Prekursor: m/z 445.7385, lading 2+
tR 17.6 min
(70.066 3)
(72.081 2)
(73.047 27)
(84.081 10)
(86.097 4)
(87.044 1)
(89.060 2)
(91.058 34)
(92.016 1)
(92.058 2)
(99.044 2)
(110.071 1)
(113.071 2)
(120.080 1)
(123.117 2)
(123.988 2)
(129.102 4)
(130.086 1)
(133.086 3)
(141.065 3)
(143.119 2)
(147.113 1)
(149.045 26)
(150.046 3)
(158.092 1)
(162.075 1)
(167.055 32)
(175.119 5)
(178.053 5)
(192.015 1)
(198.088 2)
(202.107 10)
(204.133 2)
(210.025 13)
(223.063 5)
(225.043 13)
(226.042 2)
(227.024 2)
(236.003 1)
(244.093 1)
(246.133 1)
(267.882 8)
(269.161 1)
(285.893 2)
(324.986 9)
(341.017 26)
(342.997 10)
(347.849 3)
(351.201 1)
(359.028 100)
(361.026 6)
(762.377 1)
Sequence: KPEDFVR
Confidence in the match: 85%
Modified residues: none; Formula: C40H63N11O12; Calculated monoisotopic mass: 889.4658 Da; Error: -3.7 ppm; Bond coverage: 2 of 6; Protein match: Neurobeachin (Nbea, Q9EPN1); Observed mass: 889.462 Da; Order taken from the database: P2-V6
Peak assignments: y1 (175.119) | y6 (762.377) | y1-NH3 (158.092) | imm. P (70.066) | imm. V (72.081) | imm. K-NH3 (84.081) | imm. F (120.080)

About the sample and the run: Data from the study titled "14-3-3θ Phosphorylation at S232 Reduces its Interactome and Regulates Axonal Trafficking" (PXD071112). The origin of the sample is Mus musculus. Experimental condition: material: cerebral cortex; genotype: 14-3-3θ S232A knock-in; sex: male; time: 3 months of age; extract: anti-14-3-3θ immunoprecipitation. Enzyme used for proteolysis: trypsin. Peptides were fragmented with HCD and the spectra were recorded on LTQ Orbitrap Velos.